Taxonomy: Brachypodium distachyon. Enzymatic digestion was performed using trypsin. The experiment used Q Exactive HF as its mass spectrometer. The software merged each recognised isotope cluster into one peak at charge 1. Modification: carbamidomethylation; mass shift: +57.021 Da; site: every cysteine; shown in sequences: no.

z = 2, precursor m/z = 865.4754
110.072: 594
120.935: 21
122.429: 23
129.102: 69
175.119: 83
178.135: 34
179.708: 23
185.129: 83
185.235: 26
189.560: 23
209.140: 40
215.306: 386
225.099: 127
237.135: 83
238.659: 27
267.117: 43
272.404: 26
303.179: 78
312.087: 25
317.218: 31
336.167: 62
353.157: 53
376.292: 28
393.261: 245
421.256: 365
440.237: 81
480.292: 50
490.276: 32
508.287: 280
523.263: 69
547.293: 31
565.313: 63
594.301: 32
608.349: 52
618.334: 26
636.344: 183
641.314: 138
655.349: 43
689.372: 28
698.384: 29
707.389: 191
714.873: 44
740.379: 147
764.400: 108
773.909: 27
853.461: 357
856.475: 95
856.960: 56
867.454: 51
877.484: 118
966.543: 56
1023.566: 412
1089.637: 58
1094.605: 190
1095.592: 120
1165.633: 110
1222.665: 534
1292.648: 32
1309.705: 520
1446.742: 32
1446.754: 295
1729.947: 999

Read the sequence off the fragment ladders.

With a charge of 2+, the precursor at m/z 865.4754 amounts to 1728.936 Da as a neutral molecule.

In the y series, reading runs from the C-terminus and begins at water plus a proton (19.018):
y1 175.119: +156.101 = R
y? 303.179: +128.060 = a gap consistent with Q, or A + G
y? 440.237: +137.058 = H
y? 641.314: +201.077 = a gap consistent with N + S
y? 740.379: +99.065 = V
y? 853.461: +113.082 = L/I
y? 966.543: +113.082 = L/I
y? 1023.566: +57.023 = G
y? 1094.605: +71.039 = A
y? 1165.633: +71.028 = A
y? 1222.665: +57.032 = G
y? 1309.705: +87.040 = S
y? 1446.754: +137.049 = H
Step from the last y ion to MH+: 283.19 = an open gap

For the b series, read from the N-terminus and start from a proton (1.007):
b2 185.129: +184.122 = a gap consistent with A + L/I
b4 421.256: +236.127 = a gap consistent with H + V
b5 508.287: +87.031 = S
b6 565.313: +57.026 = G
b7 636.344: +71.031 = A
b8 707.389: +71.045 = A
b9 764.400: +57.011 = G
b10 877.484: +113.084 = L/I
b12 1089.637: +212.153 = a gap consistent with L/I + V

Given the precursor mass, the b ion at 185.129 and the y ion at 1446.754 break bonds that are 99.07 apart: V

So far the sequence reads [184.122]VHSGAAGLLV[201.077]H[128.060]R, with masses in place of the unread parts. Each L may be isoleucine.

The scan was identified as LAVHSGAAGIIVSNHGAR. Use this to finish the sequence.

- LA: calculated 184.121, observed 184.122
- SN: calculated 201.075, observed 201.077
- GA: calculated 128.059, observed 128.060
Total: 1728.938 Da calculated, 1728.936 Da from the precursor.

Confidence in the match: 99%
Labelled peaks: 110.072 immonium H; 175.119 y1; 185.129 b2; 209.140 internal-VH-CO; 225.099 internal-HS; 237.135 internal-VH; 303.179 y3; 353.157 internal-HSGA; 393.261 a4; 421.256 b4; 440.237 y4; 480.292 a5; 490.276 b5-H2O; 508.287 b5; 547.293 b6-H2O; 565.313 b6; 608.349 a7; 618.334 b7-H2O; 636.344 b7; 641.314 y6; 655.349 y14++; 689.372 b8-H2O; 707.389 b8; 714.873 y15-H2O++; 740.379 y7; 764.400 b9; 853.461 y8; 856.475 p-H2O++; 856.960 p-NH3++; 877.484 b10; 966.543 y9; 1023.566 y10; 1089.637 b12; 1094.605 y11; 1165.633 y12; 1222.665 y13; 1292.648 y14-NH3; 1309.705 y14; 1446.754 y15; 1729.947 p